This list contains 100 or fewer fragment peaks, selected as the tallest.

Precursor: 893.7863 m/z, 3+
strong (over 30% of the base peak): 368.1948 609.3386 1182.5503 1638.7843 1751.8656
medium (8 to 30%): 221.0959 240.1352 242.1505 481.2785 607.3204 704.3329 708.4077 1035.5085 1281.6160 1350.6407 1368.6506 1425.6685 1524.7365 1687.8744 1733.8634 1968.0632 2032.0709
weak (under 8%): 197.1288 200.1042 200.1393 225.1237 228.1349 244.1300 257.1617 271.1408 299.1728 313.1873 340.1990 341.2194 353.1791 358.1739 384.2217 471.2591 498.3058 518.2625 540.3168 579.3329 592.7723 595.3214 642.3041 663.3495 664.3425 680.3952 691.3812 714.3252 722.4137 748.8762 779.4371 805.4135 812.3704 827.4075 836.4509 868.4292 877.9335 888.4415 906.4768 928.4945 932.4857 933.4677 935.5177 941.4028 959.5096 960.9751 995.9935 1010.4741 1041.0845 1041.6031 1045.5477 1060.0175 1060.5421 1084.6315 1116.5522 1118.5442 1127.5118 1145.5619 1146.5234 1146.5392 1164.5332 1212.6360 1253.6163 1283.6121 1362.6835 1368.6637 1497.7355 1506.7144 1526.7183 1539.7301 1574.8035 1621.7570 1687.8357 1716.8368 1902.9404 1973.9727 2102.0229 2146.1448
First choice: LQVEHPTTEM(ox)VSGVNLPAAQLQVAM
Confidence: high, 99%
Modifications: oxidation on M10
Chemical formula: C115H191N31O38S2
Calculated mass: 2678.3408 Da
Precursor error: -1.4 ppm
Share of listed intensity explained: 70%
Bond coverage: 16 of 24
Protein match: Biotin carboxylase (SMACR_09567, A0A8S8ZG96)
Organism: Sordaria macrospora
Observed mass: 2678.337 Da
Residues the ladder does not order: L1-Q2, E4-H5, P6-T7, P17-A19, L21-V23, A24-M25
Matched peaks: 221.0959 y2, 928.4945 y9, 242.1505 b2, 341.2194 b3, 607.3204 b5, 805.4135 b7, 906.4768 b8, 1035.5085 b9, 518.2625 b9++, 1182.5503 b10, 1281.6160 b11, 1368.6506 b12, 1425.6685 b13, 1524.7365 b14, 1638.7843 b15, 1751.8656 b16, 995.9935 b19++, 1060.0175 b20++, 225.1237 b2-NH3, 1118.5442 b10-CH4SO, 1164.5332 b10-H2O, 1350.6407 b12-H2O, 704.3329 b13-H2O++, 1506.7144 b14-H2O, 1621.7570 b15-NH3, 1687.8744 b16-CH4SO, 1733.8634 b16-H2O, 1902.9404 b18-NH3, 1973.9727 b19-NH3, 2102.0229 b20-NH3, 1253.6163 a11, 200.1042 internal AQ, 200.1393 internal QV-CO, 228.1349 internal QV, 240.1352 internal PAA, 244.1300 internal VSG, 271.1408 internal GVN, 299.1728 internal QVA, 313.1873 internal AQL, 358.1739 internal SGVN, 368.1948 internal PAAQ, 384.2217 internal GVNL, 481.2785 internal PAAQL, 609.3386 internal PAAQLQ

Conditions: The sample was sourced from Sordaria macrospora. Recorded for this sample: material: mycelium; medium: Sordaria Westergaard's medium with 50 nM biotin and 40 mg/L arginine; time: 4 days growth; treatment: biotin boost 10 µM, 30 min; extract: biotin affinity purification (Strep-Tactin). Protease for the digest: trypsin. Measured on Q Exactive HF. Fragment peaks have been charge-reduced to 1+ wherever their charge could be determined.